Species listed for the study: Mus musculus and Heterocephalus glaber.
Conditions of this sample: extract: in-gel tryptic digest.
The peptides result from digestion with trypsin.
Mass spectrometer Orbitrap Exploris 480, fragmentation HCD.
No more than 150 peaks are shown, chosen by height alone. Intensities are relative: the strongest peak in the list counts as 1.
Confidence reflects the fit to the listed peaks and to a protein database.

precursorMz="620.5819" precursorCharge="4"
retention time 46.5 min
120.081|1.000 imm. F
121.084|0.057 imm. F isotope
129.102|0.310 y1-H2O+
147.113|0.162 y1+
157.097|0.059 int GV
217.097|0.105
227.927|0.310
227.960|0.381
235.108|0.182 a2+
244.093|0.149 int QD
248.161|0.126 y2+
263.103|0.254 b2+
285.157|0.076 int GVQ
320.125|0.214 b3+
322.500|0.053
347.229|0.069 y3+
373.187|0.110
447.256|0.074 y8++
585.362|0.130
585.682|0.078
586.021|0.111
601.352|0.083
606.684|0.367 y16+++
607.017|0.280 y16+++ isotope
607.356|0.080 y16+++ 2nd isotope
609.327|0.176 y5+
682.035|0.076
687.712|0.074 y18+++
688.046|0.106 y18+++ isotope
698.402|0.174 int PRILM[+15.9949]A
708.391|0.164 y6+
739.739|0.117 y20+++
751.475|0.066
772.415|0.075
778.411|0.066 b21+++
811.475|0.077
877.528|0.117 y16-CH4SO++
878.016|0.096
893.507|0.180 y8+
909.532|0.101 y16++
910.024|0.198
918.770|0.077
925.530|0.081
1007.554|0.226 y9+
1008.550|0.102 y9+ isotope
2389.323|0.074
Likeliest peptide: FDGVQDPRILM[+15.9949]AINGKVFDVTK (99%)
Modified residues: oxidation on M11
Calculated mass: 2478.2941 Da
Intensity explained: 70%
Bonds covered: 11 of 21
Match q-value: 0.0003
Precursor neutral mass: 2478.298 Da
Order taken from the database: F1-D2, Q5-D6, P7-I13, G15-K16, F18-D19